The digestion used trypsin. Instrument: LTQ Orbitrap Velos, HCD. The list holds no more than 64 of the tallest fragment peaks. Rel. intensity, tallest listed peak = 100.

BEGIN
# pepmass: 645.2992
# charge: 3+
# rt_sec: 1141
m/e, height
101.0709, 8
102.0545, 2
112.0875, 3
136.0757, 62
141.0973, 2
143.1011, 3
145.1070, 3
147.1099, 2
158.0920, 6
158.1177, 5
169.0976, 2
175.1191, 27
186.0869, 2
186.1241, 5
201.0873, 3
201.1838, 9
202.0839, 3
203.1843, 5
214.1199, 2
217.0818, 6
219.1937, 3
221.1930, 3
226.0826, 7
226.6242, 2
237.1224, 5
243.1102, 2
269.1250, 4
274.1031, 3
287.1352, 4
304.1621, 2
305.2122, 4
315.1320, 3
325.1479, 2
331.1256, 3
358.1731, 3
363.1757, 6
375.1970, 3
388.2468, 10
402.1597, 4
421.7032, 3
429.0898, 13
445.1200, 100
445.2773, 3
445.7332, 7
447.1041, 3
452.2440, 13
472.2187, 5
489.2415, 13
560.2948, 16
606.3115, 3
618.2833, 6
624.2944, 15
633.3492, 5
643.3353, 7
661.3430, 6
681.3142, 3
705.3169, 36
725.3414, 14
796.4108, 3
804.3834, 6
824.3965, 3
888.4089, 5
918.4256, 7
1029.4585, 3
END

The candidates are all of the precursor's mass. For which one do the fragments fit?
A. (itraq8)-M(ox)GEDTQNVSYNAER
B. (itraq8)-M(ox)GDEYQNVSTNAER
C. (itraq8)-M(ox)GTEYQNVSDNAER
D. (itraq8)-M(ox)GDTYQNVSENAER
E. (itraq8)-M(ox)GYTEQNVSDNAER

Answer: D

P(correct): 99%
Fragment ions: 101.07: immonium Q | 102.05: immonium E | 112.09: immonium R-NH3 | 136.08: immonium Y | 158.09: y1-NH3 | 175.12: y1 | 186.09: int NA | 186.12: int NV-CO | 201.09: int AE | 214.12: int NV | 217.08: int DT | 243.11: int QN | 274.10: int GDT | 287.14: y2-NH3 | 304.16: y2 | 305.21: cleaved tag | 315.13: int ENA | 331.13: int SEN | 358.17: y3-NH3 | 375.20: y3 | 402.16: int SENA | 445.28: b2-CH4SO | 452.24: b1 | 472.22: y4-NH3 | 489.24: y4 | 560.29: b3-CH4SO | 618.28: y5 | 624.29: b3 | 661.34: b4-CH4SO | 705.32: y6 | 725.34: b4 | 804.38: y7 | 824.40: b5-CH4SO | 888.41: b5 | 918.43: y8 | 1029.46: y9-NH3